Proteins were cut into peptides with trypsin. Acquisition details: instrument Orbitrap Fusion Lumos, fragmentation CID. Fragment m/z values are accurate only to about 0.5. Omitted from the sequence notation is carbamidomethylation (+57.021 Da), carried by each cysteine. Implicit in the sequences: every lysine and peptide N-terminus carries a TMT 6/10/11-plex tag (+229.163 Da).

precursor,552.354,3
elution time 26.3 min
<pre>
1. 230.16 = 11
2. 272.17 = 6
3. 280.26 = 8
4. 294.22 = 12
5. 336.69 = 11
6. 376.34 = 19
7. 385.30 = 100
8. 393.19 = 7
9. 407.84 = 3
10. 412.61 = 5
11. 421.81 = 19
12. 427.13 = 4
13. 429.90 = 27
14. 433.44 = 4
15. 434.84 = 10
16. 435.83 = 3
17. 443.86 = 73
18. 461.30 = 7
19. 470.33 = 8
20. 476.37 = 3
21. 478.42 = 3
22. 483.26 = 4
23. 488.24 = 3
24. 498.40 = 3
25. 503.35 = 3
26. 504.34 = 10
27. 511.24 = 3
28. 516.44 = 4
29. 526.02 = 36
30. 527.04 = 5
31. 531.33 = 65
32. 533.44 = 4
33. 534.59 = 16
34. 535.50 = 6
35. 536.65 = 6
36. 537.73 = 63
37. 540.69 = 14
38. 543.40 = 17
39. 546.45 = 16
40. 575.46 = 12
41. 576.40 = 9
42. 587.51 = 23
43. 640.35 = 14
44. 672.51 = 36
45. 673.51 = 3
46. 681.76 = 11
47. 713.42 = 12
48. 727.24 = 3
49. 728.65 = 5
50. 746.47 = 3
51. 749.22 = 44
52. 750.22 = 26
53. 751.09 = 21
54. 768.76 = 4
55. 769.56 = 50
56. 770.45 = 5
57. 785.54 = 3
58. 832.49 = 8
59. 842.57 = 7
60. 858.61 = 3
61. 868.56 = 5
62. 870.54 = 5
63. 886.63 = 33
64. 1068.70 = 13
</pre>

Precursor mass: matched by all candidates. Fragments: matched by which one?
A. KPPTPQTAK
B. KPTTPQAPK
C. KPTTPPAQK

C. b and y ions matched to peaks: 6 for A, 16 for B and 20 for C.

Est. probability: 99%
Marked peaks: 294.22 -> b1++; 336.69 -> y4++; 376.34 -> y1+; 385.30 -> y5++; 434.84 -> b4-H2O++; 443.86 -> b4++; 504.34 -> y2+; 526.02 -> y8-H2O++; 546.45 -> p-H2O+++; 575.46 -> y3+; 587.51 -> b1+; 640.35 -> b8++; 672.51 -> y4+; 673.51 -> y4+ 13C; 769.56 -> y5+; 770.45 -> y5+ 13C; 785.54 -> b3+; 870.54 -> y6+; 886.63 -> b4+; 1068.70 -> y8+